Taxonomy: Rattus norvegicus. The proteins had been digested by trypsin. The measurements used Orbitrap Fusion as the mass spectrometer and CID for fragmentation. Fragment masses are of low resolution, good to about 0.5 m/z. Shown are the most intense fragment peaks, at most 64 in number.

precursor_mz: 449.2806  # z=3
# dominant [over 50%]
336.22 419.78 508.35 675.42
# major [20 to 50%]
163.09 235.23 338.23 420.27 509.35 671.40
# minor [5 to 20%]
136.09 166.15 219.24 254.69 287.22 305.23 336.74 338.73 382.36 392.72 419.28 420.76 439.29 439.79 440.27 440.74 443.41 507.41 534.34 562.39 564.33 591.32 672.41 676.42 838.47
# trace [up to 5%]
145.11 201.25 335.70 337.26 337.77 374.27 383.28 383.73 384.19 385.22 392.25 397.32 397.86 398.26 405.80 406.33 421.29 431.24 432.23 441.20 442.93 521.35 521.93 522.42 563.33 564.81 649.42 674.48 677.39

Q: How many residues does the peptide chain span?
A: Residues: 7.

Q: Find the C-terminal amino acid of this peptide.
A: Lysine, i.e. K.

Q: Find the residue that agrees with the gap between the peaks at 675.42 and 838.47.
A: The residue matching the gap of 163.05 is tyrosine (Y), residue mass 163.06.

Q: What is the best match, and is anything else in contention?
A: (itraq8)-SLGLYGK(itraq8) 0.98

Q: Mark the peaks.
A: 508.35 (y2), 419.78 (b5^2+), 336.22 (y3^2+), 675.42 (b4), 671.40 (y3), 338.23 (b4^2+), 509.35 (y2 M+1), 676.42 (b4 M+1), 562.39 (b3), 254.69 (y2^2+), 443.41 (prec-H2O^3+), 136.09 (immonium Y), 672.41 (y3 M+1), 392.72 (y4^2+), 838.47 (b5), 534.34 (a3), 563.33 (b3 M+1), 392.25 (b1)

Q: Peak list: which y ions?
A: y2, y3 and y4.

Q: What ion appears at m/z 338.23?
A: The ion at m/z 338.23 is b4^2+, corresponding to the first 4 residues (SLGL), charge 2+.

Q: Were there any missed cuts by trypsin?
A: No missed cleavages.